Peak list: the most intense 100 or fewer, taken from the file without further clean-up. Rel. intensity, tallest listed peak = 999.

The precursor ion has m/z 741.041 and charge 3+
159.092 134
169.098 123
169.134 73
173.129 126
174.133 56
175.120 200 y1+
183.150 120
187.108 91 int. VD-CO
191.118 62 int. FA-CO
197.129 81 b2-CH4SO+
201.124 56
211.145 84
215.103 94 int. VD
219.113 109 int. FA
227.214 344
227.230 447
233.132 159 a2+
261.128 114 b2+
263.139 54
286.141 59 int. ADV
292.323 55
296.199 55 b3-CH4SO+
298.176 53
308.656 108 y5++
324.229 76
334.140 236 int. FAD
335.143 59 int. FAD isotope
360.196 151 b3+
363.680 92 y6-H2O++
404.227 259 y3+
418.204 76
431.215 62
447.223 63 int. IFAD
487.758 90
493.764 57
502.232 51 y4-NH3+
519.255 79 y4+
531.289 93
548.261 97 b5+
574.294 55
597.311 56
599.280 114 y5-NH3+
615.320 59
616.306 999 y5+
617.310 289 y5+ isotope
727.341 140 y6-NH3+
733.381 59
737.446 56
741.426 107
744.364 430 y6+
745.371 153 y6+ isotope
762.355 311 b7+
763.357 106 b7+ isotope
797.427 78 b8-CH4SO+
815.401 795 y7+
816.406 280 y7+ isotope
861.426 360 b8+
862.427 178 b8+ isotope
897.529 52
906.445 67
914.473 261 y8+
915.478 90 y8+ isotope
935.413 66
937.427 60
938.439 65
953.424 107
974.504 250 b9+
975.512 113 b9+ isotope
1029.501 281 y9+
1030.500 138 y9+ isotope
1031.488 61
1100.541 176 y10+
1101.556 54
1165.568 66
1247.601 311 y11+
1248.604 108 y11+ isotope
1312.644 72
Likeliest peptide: M(ox)LVGMVDVIFADVAQPDQTR
Estimated probability: 0.99
Modified residues: oxidation on M1 | Calculated monoisotopic mass: 2220.0919 Da | Share of listed intensity explained: 72% | Backbone bonds with an ion: 15 of 19 | From protein: rRNA 2'-O-methyltransferase fibrillarin (fbl, Q7ZTZ4) | Residues: 221-240 | Precursor neutral mass: 2220.101 Da | Residues the ladder does not order: M1-L2, G4-M5, V6-D7, Q18-T19

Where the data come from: The origin of the sample is Danio rerio. The study asks how the germline-specific cap-binding protein eIF4E1b stores and represses maternal mRNAs in zebrafish. Interaction partners were identified by anti-GFP immunoprecipitation with mass spectrometry from oocytes and embryos expressing GFP-tagged eIF4E1b or eIF4E1c, with wild-type lysates as bead controls. TMT proteomics of embryo stages and proteomics of mutant gonads were also performed. Digestion protease: trypsin. The peptide ions were fragmented by HCD.